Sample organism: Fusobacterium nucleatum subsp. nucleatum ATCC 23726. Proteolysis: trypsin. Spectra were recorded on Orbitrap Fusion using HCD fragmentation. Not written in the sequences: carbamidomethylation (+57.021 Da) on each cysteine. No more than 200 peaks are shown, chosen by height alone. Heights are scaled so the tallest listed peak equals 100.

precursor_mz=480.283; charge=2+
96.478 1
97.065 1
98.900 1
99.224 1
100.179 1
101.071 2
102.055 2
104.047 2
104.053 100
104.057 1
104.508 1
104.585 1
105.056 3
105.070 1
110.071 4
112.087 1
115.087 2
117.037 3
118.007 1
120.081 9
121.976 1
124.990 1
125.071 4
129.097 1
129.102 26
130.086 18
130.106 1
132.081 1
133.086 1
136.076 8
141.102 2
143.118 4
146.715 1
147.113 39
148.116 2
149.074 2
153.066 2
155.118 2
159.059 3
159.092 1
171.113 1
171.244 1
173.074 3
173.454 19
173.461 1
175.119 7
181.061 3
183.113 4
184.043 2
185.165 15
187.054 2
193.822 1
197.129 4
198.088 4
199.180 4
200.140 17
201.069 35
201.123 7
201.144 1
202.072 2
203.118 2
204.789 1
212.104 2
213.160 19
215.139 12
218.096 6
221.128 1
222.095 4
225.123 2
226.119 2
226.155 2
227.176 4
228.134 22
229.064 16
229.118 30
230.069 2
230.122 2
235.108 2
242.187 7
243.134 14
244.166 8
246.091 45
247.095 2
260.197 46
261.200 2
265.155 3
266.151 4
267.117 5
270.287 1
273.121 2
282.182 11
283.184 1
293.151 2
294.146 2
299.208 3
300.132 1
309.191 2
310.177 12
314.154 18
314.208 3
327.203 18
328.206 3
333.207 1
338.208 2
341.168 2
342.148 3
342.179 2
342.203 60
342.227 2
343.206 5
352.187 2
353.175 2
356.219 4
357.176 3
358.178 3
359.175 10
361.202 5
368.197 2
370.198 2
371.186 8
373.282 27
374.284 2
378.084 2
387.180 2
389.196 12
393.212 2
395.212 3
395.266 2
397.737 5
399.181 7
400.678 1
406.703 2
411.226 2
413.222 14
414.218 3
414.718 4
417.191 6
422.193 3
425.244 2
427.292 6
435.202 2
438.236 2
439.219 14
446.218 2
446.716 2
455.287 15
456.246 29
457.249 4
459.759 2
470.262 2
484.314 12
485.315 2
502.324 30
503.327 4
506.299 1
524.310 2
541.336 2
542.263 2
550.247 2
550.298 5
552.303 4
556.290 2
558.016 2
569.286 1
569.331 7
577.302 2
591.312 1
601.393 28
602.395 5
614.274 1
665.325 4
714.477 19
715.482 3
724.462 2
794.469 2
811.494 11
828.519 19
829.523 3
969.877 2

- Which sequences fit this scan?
  * MNLVEILK (99%)

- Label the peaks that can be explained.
  104.053 is imm M; 342.203 is LVE internal; 260.197 is y2; 246.091 is b2; 147.113 is y1; 502.324 is y4; 456.246 is NLVE internal; 601.393 is y5; 373.282 is y3; 129.102 is y1-H2O; 828.519 is y7; 714.477 is y6; 327.203 is NLV internal; 130.086 is y1-NH3; 229.064 is b2-NH3; 455.287 is LVEI internal; 484.314 is y4-H2O; 811.494 is y7-NH3; 359.175 is b3; 242.187 is y2-H2O; 218.096 is a2; 602.395 is y5+i; 343.206 is LVE internal+i; 503.327 is y4+i; 457.249 is NLVE internal+i; 356.219 is EIL internal; 342.148 is b3-NH3; 829.523 is y7+i; 715.482 is y6+i; 328.206 is NLV internal+i; 102.055 is imm E; 261.200 is y2+i; 374.284 is y3+i; 341.168 is b3-H2O; 485.315 is y4-H2O+i; 148.116 is y1+i; 247.095 is b2+i; 230.069 is b2-NH3+i; 338.208 is EIL-H2O internal; 130.106 is y1-H2O+i

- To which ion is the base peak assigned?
  mz=104.053; ion=imm M; description=the immonium ion of methionine